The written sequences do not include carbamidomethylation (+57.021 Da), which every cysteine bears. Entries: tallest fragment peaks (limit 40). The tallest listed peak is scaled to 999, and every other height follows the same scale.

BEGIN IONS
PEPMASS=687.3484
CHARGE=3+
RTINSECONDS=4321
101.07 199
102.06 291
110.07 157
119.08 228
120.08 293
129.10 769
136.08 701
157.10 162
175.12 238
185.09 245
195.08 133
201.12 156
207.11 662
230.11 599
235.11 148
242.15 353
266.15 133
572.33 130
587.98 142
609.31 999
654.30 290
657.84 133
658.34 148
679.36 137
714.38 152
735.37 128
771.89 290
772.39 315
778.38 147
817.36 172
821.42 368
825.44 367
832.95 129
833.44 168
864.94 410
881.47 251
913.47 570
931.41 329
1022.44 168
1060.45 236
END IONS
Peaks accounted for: y1 +R at 175.12, y7 at 825.44, y11²⁺ at 657.84, y12²⁺ +L at 714.38, y13²⁺ +D at 771.89, y14²⁺ +V at 821.42, y15²⁺ +S at 864.94, y16²⁺ +P at 913.47, y16³⁺ at 609.31, b2 +AY at 235.11, y15-CH4SO²⁺ at 832.95, y16-CH4SO²⁺ at 881.47, a2 at 207.11, imm(Y) at 136.08, y11²⁺ 13C at 658.34, y13²⁺ 13C at 772.39, y15-CH4SO²⁺ 13C at 833.44
Call: AYPSVDLVM[Oxidation]DKPNGPVWR
Reliability: 0.90
Modifications: oxidation on M9
Monoisotopic mass: 2059.0197 Da
Termini: one end was not made by the enzyme
Residues the ladder does not order: A1-Y2, V8-K11, P12-W17

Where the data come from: Proteins were proteolysed with trypsin. For these measurements the instrument was Orbitrap Exploris 480 and fragmentation was done by HCD.